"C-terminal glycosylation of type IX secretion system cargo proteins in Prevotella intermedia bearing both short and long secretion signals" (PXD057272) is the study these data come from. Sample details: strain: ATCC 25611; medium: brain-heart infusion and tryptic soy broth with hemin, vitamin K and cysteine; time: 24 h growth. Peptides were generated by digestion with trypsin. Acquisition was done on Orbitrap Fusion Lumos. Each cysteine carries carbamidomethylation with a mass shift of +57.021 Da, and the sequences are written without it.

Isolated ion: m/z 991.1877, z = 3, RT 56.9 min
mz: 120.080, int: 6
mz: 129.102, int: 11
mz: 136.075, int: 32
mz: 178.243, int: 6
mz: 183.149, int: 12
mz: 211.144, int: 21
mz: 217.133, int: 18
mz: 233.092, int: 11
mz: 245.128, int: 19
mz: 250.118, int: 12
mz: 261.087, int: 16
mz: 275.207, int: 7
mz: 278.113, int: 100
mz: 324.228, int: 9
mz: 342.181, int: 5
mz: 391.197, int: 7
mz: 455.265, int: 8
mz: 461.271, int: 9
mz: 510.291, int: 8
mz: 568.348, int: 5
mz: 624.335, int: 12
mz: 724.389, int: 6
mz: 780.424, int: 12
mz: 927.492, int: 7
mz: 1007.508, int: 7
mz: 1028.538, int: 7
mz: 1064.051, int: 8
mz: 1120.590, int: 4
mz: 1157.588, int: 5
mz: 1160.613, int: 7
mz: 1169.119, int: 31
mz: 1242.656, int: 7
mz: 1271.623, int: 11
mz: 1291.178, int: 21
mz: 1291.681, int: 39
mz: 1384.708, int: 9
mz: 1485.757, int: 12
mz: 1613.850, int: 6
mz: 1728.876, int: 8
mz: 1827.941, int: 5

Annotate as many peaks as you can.
y2 275.207
y4 461.271
y5 624.335
y7 780.424
y8 927.492
y9 1028.538
y10 1157.588
y11 1271.623
y12 1384.708
y13 1485.757
y14 1613.850
y15 1728.876
y16 1827.941
y18^2 1007.508
y19^2 1064.051
y20^2 1120.590
y21^2 1169.119
y22^2 1242.656
y23^2 1291.178
b2 278.113
b3 391.197
y1-H2O 129.102
y21-NH3^2 1160.613
b2-NH3 261.087
a2 250.118
internal LP-CO 183.149
internal LP 211.144
internal PF-CO 217.133
internal PF 245.128
internal PLI 324.228
internal PFP 342.181
internal LPFP 455.265
internal PLIAD 510.291
internal PFPLI 568.348
imm. F 120.080
imm. Y 136.075
y23^2 M+1 1291.681

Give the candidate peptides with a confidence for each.
YNLPFPLIADVDKTLNETFGVYGEKK
Assignment confidence: 0.99